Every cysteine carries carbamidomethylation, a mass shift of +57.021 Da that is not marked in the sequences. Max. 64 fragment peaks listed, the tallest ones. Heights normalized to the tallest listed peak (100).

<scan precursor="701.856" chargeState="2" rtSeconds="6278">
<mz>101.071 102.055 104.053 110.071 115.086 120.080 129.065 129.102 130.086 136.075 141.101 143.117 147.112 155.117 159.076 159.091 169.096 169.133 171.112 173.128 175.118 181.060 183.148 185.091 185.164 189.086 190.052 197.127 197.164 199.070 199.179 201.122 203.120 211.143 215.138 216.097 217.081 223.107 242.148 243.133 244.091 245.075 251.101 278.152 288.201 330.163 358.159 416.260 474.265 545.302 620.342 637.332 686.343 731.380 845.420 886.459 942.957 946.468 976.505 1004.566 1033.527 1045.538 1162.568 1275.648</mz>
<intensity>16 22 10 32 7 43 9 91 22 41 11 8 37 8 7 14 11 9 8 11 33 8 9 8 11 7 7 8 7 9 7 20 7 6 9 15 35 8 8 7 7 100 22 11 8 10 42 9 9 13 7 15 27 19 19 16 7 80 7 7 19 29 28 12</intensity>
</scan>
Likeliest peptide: DELVTNWEQIR
Conf.: 0.90
Modifications: none | Molecular formula: C61H95N17O21 | Intensity explained: 38% | Cleavages seen: 9 of 10 | Precursor neutral mass: 1401.697 Da | Residues the ladder does not order: D1-E2
Annotation:
mz,ion
175.118,y1+ +R
288.201,y2+ +I
416.260,y3+ +Q
545.302,y4+ +E
731.380,y5+ +W
845.420,y6+ +N
946.468,y7+ +T
1045.538,y8+ +V
245.075,b2+ +DE
358.159,b3+ +L
217.081,a2+
330.163,a3+
101.071,imm(Q)
102.055,imm(E)
159.091,imm(W)
Another precursor seems to contribute: KIEFSLPDLEGR/2 at m/z 702.38, with y4+ 474.265, y6+ 686.343, y8+ 886.459, y9+ 1033.527, y10+ 1162.568, y11+ 1275.648

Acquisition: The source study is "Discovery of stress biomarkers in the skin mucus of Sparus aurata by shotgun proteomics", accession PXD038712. Sample source (organism): Sparus aurata. Sample conditions: material: skin mucus; treatment: hypoxia. Proteolysis: trypsin. For these measurements the instrument was Q Exactive.